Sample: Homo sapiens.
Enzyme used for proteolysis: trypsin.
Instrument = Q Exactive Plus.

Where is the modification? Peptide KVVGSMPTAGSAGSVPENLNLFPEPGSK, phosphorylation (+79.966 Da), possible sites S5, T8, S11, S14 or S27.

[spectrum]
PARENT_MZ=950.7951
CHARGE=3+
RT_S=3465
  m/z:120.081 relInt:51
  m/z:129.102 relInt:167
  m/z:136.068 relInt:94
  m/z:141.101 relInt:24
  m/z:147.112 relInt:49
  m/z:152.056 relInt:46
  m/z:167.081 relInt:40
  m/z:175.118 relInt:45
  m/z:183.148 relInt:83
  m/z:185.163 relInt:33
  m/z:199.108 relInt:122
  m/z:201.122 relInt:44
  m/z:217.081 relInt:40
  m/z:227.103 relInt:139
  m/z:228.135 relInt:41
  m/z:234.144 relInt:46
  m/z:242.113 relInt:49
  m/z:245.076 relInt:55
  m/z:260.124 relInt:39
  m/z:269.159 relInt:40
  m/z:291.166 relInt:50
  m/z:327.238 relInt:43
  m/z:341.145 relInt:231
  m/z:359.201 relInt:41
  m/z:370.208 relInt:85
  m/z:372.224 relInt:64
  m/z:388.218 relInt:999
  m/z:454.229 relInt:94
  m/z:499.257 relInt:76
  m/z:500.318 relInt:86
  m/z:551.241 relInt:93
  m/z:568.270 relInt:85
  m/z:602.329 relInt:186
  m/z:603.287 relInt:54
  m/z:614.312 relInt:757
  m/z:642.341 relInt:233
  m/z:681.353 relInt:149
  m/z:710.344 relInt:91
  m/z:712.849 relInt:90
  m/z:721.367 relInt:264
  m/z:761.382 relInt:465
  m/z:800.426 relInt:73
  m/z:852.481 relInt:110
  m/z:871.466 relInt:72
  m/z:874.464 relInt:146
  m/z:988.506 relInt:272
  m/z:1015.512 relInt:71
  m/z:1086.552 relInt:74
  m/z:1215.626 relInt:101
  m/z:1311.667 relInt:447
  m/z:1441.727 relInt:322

The observation of b11+ at 1015.512 and b12+ at 1086.552 is consistent with S14 and inconsistent with S11. On the basis of b8+ at 800.426, b9+ at 871.466 and b12+ at 1086.552, the site that fits is S14, not T8. The ion evidence from b6+ at 602.329, b8+ at 800.426 and b12+ at 1086.552 matches a modified S14 and not a modification on S5. KVVGSMPTAGSAGS[Phospho]VPENLNLFPEPGSK, with S14 as the site.

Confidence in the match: 90%
Close rivals: KVVGSMPTAGS[Phospho]AGSVPENLNLFPEPGSK (10%)
Ion assignments under the best match:
y1+: 147.112
y2+: 234.144
y3+: 291.166
y4+: 388.218
y6+: 614.312
y7+: 761.382
y8+: 874.464
y9+: 988.506
y11+: 1215.626
y13+: 1441.727
y13++: 721.367
b3+: 327.238
b6+: 602.329
b8+: 800.426
b9+: 871.466
b11+: 1015.512
b12+: 1086.552
y1-H2O+: 129.102
y4-H2O+: 370.208
y13-NH3++: 712.849
b15-H3PO4+: 1311.667
PT internal: 199.108
PE internal: 227.103
NL internal: 228.135
PGS internal: 242.113
PEN internal: 341.145
PENL internal: 454.229
PENLN internal: 568.270
PENLNL internal: 681.353
F immonium: 120.081